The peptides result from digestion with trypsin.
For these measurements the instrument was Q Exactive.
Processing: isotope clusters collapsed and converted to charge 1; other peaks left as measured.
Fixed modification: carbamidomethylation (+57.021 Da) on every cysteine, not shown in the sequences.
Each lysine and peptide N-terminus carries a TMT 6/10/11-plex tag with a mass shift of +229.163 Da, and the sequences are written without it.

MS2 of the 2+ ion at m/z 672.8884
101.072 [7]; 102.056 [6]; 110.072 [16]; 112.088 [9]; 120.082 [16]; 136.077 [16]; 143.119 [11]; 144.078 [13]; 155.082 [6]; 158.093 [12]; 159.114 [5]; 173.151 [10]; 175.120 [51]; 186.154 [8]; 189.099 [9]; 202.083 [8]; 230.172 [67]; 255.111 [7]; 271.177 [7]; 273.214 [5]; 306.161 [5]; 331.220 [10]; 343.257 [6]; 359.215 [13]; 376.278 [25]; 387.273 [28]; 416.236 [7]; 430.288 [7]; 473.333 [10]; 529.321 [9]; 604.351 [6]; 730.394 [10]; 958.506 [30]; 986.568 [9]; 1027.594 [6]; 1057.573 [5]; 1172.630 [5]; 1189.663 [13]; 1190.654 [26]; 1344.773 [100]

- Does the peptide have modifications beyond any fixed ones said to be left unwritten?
  No, there is none to report.

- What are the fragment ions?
  y1 = 175.120, y3 = 387.273, y9 = 986.568, b1 = 359.215, b2 = 416.236, b3 = 529.321, b5 = 730.394, b7 = 958.506, b8 = 1057.573, y1-NH3 = 158.093, y2-NH3 = 271.177, a1 = 331.220, precursor = 1344.773, imm. E = 102.056, imm. R-NH3 = 112.088, cleaved tag = 230.172

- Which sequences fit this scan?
  * EGISNLDVLR 0.99

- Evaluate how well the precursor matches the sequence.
  A theoretical m/z of 672.8879 puts the error at +0.8 ppm.

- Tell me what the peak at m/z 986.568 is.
  Peak at m/z 986.568, assigned y9: the last 9 residues (GISNLDVLR), charge 1+.

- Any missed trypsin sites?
  No missed cleavages.